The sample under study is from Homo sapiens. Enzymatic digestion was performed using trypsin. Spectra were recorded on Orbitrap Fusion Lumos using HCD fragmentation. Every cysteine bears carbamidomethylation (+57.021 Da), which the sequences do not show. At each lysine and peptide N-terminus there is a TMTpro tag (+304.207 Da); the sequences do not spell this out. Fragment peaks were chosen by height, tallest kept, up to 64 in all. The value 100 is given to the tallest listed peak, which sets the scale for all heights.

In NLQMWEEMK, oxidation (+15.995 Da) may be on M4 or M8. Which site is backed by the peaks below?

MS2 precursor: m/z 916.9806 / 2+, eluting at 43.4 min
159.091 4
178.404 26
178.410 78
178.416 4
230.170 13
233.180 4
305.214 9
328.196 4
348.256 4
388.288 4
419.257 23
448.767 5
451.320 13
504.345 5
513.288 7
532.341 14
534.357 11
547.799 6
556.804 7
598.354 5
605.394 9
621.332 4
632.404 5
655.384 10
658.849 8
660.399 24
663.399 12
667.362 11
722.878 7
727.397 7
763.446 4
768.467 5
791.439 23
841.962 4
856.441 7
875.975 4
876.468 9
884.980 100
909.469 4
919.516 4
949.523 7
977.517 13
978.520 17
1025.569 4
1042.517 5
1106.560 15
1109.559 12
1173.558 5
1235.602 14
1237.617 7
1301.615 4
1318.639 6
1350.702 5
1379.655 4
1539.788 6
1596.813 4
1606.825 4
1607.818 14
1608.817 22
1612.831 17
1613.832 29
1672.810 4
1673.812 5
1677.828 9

The site is M8: NLQMWEEM(ox)K. On the basis of b4 at 791.439, b6 at 1106.560 and b7 at 1235.602, the site that fits is M8, not M4.

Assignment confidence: almost certain, 99%
Annotation: 159.091 imm. W, 305.214 whole tag, 419.257 b1, 451.320 y1, 504.345 a2, 532.341 b2, 534.357 y2-CH4SO, 598.354 y2, 632.404 a3, 660.399 b3, 663.399 y3-CH4SO, 727.397 y3, 763.446 a4, 791.439 b4, 856.441 y4, 884.980 prec-CH4SO++, 949.523 a5, 977.517 b5, 978.520 y5-CH4SO, 1042.517 y5, 1106.560 b6, 1109.559 y6-CH4SO, 1173.558 y6, 1235.602 b7, 1237.617 y7-CH4SO, 1301.615 y7, 1318.639 b8-CH4SO, 1350.702 y8-CH4SO